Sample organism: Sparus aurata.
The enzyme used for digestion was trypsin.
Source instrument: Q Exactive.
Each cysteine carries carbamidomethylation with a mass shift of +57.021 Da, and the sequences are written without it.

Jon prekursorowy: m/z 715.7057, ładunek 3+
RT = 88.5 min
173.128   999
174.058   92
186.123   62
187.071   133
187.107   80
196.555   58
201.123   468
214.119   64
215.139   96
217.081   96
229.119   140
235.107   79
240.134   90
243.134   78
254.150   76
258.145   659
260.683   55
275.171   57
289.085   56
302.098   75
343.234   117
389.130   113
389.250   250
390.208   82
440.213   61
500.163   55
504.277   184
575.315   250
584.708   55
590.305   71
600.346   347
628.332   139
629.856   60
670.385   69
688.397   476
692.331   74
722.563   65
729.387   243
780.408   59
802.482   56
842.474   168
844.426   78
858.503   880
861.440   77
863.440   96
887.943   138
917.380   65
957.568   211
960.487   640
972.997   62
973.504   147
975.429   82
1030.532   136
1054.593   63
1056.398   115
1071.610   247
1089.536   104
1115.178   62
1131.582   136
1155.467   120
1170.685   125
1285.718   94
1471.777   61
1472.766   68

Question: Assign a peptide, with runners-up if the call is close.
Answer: SLGLSESGEDVNVGILADGGKK, 0.99

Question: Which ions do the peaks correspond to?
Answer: a2 = 173.13, GK internal = 186.12, GE internal = 187.07, b2 = 201.12, VN internal = 214.12, SE internal = 217.08, b3-H2O = 240.13, b3 = 258.15, GED internal = 302.10, SGED internal = 389.13, y4 = 389.25, y5 = 504.28, y6 = 575.32, y7-H2O = 670.39, y7 = 688.40, y17++ = 844.43, y9 = 858.50, y18++ = 887.94, y10 = 957.57, y20++ = 973.00, b10 = 975.43, y11-NH3 = 1054.59, y11 = 1071.61, y12 = 1170.69, y13 = 1285.72, y15 = 1471.78

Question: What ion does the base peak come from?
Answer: That peak, m/z 173.128, is a2: the first 2 residues (SL), charge 1+, minus CO.